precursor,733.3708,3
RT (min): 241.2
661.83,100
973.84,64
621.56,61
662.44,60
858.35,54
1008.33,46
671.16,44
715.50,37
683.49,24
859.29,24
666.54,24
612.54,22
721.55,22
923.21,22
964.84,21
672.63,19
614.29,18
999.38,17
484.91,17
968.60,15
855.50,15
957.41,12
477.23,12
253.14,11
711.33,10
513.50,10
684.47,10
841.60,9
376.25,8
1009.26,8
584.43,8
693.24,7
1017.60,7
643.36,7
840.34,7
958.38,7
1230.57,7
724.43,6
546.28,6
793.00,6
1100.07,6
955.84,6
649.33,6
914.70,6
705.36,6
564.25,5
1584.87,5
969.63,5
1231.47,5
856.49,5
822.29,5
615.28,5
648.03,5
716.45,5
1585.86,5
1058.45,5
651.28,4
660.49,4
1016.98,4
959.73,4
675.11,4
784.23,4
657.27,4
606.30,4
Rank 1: [TMT6plex]-QILVGDIGDTVEDPYTSF
How sure: confident
Formula: C96[13C]4H153N20[15N]O34
Backbone bonds with an ion: 13 of 17
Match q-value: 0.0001
Protein: Cofilin 2, muscle (Predicted), isoform CRA_b (Cfl2, A6HBL2)
Position in protein: 54-71
Protein's organism: Rattus norvegicus
Neutral mass: 2197.091 Da
Residues the ladder does not order: Q1-L3, G5-D6, E12-D13
Ion assignments: 253.14: y2, 484.91: b7 2+, 513.50: b8 2+, 584.43: b3, 612.54: b10-H2O 2+, 614.29: y5, 615.28: y5 isotope, 621.56: b10 2+, 661.83: b11-H2O 2+, 671.16: b11 2+, 683.49: b4, 684.47: b4 isotope, 711.33: y6-H2O, 793.00: b13 2+, 840.34: y7-H2O, 841.60: b14 2+, 855.50: b6, 856.49: b6 isotope, 858.35: y7, 859.29: y7 isotope, 923.21: b15 2+, 957.41: y8, 958.38: y8 isotope, 968.60: b7, 969.63: b7 isotope, 973.84: b16 2+, 1008.33: b17-H2O 2+, 1016.98: b17 2+, 1058.45: y9, 1230.57: y11, 1231.47: y11 isotope, 1584.87: b13, 1585.86: b13 isotope

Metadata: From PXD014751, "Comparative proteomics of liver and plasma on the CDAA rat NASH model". The sample was sourced from Rattus norvegicus. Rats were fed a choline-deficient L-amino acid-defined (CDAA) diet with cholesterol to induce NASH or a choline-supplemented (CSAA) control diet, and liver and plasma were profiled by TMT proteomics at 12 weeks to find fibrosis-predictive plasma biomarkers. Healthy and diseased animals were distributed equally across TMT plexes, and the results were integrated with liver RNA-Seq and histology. For digestion, trypsin was used. Precursors were fragmented using CID; instrument: Orbitrap Fusion Lumos. Fragment masses are of low resolution, good to about 0.5 m/z.